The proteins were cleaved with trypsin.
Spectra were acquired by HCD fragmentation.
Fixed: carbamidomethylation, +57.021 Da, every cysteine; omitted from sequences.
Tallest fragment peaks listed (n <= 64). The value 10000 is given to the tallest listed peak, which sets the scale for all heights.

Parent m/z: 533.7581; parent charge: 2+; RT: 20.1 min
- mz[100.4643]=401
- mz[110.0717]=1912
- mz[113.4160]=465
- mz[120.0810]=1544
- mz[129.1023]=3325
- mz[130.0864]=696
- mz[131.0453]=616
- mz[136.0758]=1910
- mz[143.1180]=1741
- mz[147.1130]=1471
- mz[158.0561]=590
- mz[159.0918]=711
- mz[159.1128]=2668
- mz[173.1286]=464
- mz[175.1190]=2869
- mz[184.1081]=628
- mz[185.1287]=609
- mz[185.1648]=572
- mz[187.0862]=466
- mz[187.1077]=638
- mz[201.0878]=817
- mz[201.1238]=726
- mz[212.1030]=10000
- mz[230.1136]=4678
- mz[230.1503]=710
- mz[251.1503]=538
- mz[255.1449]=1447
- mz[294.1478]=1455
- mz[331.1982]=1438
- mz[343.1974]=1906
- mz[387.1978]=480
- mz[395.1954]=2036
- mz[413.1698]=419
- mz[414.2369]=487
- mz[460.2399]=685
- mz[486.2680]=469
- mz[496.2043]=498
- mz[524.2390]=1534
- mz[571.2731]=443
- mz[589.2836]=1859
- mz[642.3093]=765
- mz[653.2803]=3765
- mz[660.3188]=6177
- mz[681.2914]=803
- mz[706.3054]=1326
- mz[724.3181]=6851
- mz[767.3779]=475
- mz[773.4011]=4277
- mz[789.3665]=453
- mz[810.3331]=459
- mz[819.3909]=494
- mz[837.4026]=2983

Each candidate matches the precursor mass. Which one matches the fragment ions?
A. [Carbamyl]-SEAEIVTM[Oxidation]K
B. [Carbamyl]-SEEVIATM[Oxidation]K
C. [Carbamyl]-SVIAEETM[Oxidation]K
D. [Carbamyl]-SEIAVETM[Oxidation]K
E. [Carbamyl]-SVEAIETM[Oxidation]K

[Carbamyl]-SVIAEETM[Oxidation]K, listed as C. The b and y ion matches total 4 for A, 4 for B, 11 for C, 5 for D and 7 for E.

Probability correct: 90%
Peaks accounted for:
mz,ion
147.1130,y1
294.1478,y2
395.1954,y3
524.2390,y4
653.2803,y5
724.3181,y6
837.4026,y7
131.0453,b1
230.1136,b2
343.1974,b3
414.2369,b4
129.1023,y1-H2O
130.0864,y1-NH3
230.1503,y2-CH4SO
331.1982,y3-CH4SO
460.2399,y4-CH4SO
589.2836,y5-CH4SO
660.3188,y6-CH4SO
706.3054,y6-H2O
773.4011,y7-CH4SO
819.3909,y7-H2O
212.1030,b2-H2O
185.1287,internal-IA
201.0878,internal-AE